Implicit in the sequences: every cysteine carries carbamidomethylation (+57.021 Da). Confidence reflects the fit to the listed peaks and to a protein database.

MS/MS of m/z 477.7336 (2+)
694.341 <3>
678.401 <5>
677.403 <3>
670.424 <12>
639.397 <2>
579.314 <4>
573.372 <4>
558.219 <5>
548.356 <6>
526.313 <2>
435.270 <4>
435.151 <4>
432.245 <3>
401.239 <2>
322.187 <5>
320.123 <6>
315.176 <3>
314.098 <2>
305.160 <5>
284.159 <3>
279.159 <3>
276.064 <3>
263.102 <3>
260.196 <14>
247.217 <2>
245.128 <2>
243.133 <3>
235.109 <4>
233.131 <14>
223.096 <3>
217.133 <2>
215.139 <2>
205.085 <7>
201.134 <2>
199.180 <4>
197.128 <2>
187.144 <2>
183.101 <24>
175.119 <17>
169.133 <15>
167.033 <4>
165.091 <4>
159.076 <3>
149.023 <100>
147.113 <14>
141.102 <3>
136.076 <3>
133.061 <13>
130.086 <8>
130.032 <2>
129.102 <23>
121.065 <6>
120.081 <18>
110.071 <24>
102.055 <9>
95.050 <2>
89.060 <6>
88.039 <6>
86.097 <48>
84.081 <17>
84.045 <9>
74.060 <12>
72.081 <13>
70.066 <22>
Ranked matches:
1. M(ox)IDFGDLK	0.99
Formula: C42H67N9O14S
Precursor error: -0.2 ppm
Bond coverage: 5 of 7
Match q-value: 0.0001
From protein: Elongation factor 1-beta, putative (A0A3Q0KDY8)
Position in protein: 1-8
Species: Schistosoma mansoni
Measured neutral mass: 953.453 Da
Order not fixed by the main ion series: M1-I2, G5-D6
Peak labels:
ion	m/z
imm K-17	84.08
imm L/I	86.10
imm D	88.04
imm F	120.08
y1-18	129.10
y1-17	130.09
y1	147.11
b2-64	197.13
a2	233.13
y2	260.20
int. DFG	320.12
y4	432.25
int. DFGD	435.15
y5	579.31
y6	694.34

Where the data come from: Source species: Schistosoma mansoni. Sample details: material: male head; time: adult, 45 days after mouse infection; sex: male. Digestion enzyme: trypsin.